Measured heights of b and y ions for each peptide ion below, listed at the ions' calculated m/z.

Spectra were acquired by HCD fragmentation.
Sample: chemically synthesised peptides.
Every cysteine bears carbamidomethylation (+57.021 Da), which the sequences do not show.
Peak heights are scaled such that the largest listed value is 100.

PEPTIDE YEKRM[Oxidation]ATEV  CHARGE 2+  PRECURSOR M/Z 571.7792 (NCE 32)
513.2397   100 (b8²⁺)
490.2475   78 (y8²⁺)
425.7262   70 (y7²⁺)
293.1132   49 (b2)
850.4451   38 (y7)
448.7184   37 (b7²⁺)
795.3818   29 (b6)
979.4877   27 (y8)
896.4294   24 (b7)
118.0863   23 (y1)
1025.4720   21 (b8)
722.3502   20 (y6)
577.3093   15 (b4)
247.1288   9 (y2)
348.1765   8 (y3)
398.1945   7 (b6²⁺)
724.3447   6 (b5)

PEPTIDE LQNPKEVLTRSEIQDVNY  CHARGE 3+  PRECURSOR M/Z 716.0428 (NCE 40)
242.1499   100 (b2)
182.0812   82 (y1)
876.4680   49 (b15²⁺)
698.3832   49 (b12²⁺)
296.1241   31 (y2)
356.1928   29 (b3)
754.9252   16 (b13²⁺)
710.3832   10 (b6)
809.4516   8 (b7)
818.9545   8 (b14²⁺)
1395.7590   7 (b12)

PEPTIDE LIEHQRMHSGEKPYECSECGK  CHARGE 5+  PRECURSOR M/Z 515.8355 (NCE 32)
364.1649   100 (y3)
580.2396   91 (y5)
694.9645   59 (y17³⁺)
740.2702   52 (y6)
493.2075   43 (y4)
204.1343   43 (y2)
227.1754   37 (b2)
740.6508   37 (y18³⁺)
612.6334   26 (b15³⁺)
147.1128   25 (y1)
523.2716   23 (b8²⁺)
565.2181   23 (y9²⁺)
765.8136   22 (y13²⁺)
659.8197   17 (b11²⁺)
370.6387   17 (y6²⁺)
665.9770   15 (b16³⁺)
869.3128   14 (y7)
1129.4288   13 (y9)
783.6650   13 (y19³⁺)
629.2656   12 (y10²⁺)
652.2783   12 (y16³⁺)
722.2976   9 (y12²⁺)
569.6192   8 (b14³⁺)
738.0018   6 (b18³⁺)
723.8672   6 (b12²⁺)
482.9139   6 (b12³⁺)
1032.3761   5 (y8)
378.1942   5 (b9³⁺)
349.1835   5 (b8³⁺)
440.2155   4 (b11³⁺)
389.2219   3 (b6²⁺)
182.5861   3 (y3²⁺)
356.2180   3 (b3)
454.7422   3 (b7²⁺)
290.6234   3 (y5²⁺)

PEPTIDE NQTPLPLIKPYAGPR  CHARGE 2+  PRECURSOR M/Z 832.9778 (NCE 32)
1111.6622   100 (y10)
1321.7991   93 (y12)
243.1088   86 (b2)
556.3348   66 (y10²⁺)
660.3464   40 (y6)
344.1565   34 (b3)
661.4032   32 (y12²⁺)
788.4413   28 (y7)
711.9270   19 (y13²⁺)
901.5254   16 (y8)
1422.8468   13 (y13)
1224.7463   8 (y11)
1014.6095   7 (y9)
175.1190   5 (y1)
441.2092   5 (b4)
612.8768   5 (y11²⁺)
554.2933   5 (b5)
329.1932   3 (y3)
400.2303   3 (y4)
272.1717   2 (y2)
775.9563   1 (y14²⁺)
507.8084   1 (y9²⁺)
877.5142   1 (b8)
563.2936   1 (y5)
764.4301   1 (b7)

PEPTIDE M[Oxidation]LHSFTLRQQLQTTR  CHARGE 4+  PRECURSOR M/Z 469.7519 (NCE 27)
629.8217   100 (b10²⁺)
377.2143   81 (y3)
505.2729   73 (y4)
686.3637   22 (b11²⁺)
622.8571   17 (y10²⁺)
572.3333   16 (y9²⁺)
565.7924   16 (b9²⁺)
618.3569   11 (y5)
276.1666   11 (y2)
175.1190   10 (y1)
515.7913   9 (y8²⁺)
261.1267   7 (b2)
420.2169   6 (b10³⁺)
398.1856   6 (b3)
539.2936   4 (y13³⁺)
501.7631   3 (b8²⁺)
739.9073   3 (y12²⁺)
632.2861   2 (b5)
733.3338   2 (b6)
189.1108   2 (y3²⁺)
377.5307   2 (b9³⁺)
309.6821   2 (y5²⁺)
576.9883   2 (y14³⁺)
367.1705   2 (b6²⁺)
696.3913   2 (y11²⁺)
750.3930   2 (b12²⁺)
415.5739   2 (y10³⁺)
253.1401   2 (y4²⁺)
316.6467   1 (b5²⁺)
457.9116   1 (b11³⁺)

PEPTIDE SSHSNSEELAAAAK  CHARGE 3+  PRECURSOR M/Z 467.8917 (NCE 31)
431.2613   100 (y5)
544.3453   57 (y6)
673.3879   51 (y7)
858.3224   51 (b8)
360.2242   46 (y4)
147.1128   38 (y1)
600.2372   29 (b6)
729.2798   26 (b7)
218.1499   26 (y2)
289.1870   24 (y3)
513.2052   18 (b5)
312.1302   11 (b3)
272.6763   8 (y6²⁺)
216.1343   8 (y5²⁺)
399.1623   7 (b4)
300.6223   7 (b6²⁺)
365.1436   6 (b7²⁺)
486.2069   6 (b9²⁺)
429.6649   6 (b8²⁺)
175.0713   6 (b2)
971.4065   5 (b9)